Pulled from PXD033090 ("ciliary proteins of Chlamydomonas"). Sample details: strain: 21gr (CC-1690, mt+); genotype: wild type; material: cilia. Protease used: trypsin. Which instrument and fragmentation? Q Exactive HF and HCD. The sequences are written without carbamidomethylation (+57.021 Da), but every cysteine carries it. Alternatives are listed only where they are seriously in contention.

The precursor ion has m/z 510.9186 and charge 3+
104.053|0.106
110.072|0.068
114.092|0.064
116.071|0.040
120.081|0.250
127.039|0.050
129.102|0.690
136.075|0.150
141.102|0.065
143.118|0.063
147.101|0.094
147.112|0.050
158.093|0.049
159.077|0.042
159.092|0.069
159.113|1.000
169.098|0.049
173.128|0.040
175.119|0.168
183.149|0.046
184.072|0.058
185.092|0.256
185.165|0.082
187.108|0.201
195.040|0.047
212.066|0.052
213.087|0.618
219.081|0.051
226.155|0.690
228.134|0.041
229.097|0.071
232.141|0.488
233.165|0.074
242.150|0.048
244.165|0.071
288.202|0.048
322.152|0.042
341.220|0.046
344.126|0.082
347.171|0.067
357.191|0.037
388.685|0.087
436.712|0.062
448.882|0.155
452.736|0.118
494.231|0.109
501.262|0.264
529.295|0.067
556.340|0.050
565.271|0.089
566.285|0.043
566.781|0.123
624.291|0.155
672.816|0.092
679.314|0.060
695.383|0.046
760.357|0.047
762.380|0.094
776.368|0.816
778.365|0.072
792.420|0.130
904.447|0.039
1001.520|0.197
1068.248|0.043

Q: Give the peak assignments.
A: 175.119 y1; 232.141 y2; 347.171 y3; 494.231 y4; 565.271 y5; 679.314 y6; 776.368 y7; 388.685 y7^2; 452.736 y8^2; 1001.520 y9; 501.262 y9^2; 566.781 y10^2; 624.291 y11^2; 672.816 y12^2; 448.882 y12^3; 187.108 b2; 158.093 y1-NH3; 169.098 b2-H2O; 159.113 a2; 185.092 internal PD-CO; 213.087 internal PD; 226.155 internal PK; 344.126 internal PDM; 104.053 imm. M; 120.081 imm. F

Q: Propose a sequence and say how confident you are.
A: SVPDMPKPNAFDGR, 99%